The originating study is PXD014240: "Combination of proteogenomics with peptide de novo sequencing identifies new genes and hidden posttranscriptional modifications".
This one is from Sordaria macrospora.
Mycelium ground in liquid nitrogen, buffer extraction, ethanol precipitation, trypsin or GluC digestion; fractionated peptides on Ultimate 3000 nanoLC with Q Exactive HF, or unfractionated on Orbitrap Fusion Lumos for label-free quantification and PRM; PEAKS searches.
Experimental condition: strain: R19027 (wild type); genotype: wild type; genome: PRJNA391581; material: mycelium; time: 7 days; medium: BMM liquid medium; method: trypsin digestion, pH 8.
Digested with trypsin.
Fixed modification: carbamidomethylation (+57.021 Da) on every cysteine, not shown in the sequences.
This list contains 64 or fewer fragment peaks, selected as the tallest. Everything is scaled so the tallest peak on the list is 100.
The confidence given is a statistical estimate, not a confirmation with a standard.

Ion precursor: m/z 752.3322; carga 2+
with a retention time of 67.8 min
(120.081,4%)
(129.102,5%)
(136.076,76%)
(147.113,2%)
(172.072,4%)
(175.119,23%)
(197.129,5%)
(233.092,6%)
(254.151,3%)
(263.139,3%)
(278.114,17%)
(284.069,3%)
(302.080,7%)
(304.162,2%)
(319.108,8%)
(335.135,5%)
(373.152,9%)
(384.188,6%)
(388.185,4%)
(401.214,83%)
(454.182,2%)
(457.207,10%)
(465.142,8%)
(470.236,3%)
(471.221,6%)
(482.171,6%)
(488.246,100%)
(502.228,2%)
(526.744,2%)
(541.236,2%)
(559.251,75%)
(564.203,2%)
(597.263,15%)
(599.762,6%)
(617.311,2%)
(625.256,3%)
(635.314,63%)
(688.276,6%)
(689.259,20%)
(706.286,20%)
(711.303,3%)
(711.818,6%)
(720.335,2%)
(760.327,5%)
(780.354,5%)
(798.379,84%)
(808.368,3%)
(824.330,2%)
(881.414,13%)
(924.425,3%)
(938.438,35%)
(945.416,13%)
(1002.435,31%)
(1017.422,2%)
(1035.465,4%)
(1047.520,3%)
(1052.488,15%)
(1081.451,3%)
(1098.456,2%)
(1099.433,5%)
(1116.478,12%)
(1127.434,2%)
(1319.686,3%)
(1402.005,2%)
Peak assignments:
y(1)+: 175.119
y(2)+: 304.162
y(3)+: 401.214
y(4)+: 488.246
y(5)+: 635.314
y(6)+: 798.379
y(7)+: 945.416
y(8)+: 1002.435
y(9)+: 1116.478
b(3)+: 388.185
b(4)+: 502.228
b(5)+: 559.251
b(6)+: 706.286
y(3)-NH3+: 384.188
y(4)-H2O+: 470.236
y(4)-NH3+: 471.221
y(7)-CH4SO+: 881.414
y(8)-CH4SO+: 938.438
b(5)-H2O+: 541.236
b(6)-H2O+: 688.276
b(6)-NH3+: 689.259
a(2)+: 197.129
parent-CH4SO++: 720.335
int(NG): 172.072
int(YN): 278.114
int(NGM[Oxidation]): 319.108
int(YNG): 335.135
int(YNGM[Oxidation]): 482.171
F immonium: 120.081
Y immonium: 136.076
Possible identities:
- [Gln->pyro-Glu]-QLYNGM[Oxidation]YFSPER: 99%
Elemental formula: C68H94N16O21S; Theoretical neutral mass: 1502.6500 Da; Mass error: -0.1 ppm; Explained intensity: 82%; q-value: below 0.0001; Source protein: Argininosuccinate synthase (SMACR_05724, A0A8S9A3T6); Taxon: Sordaria macrospora; Measured neutral mass: 1502.650 Da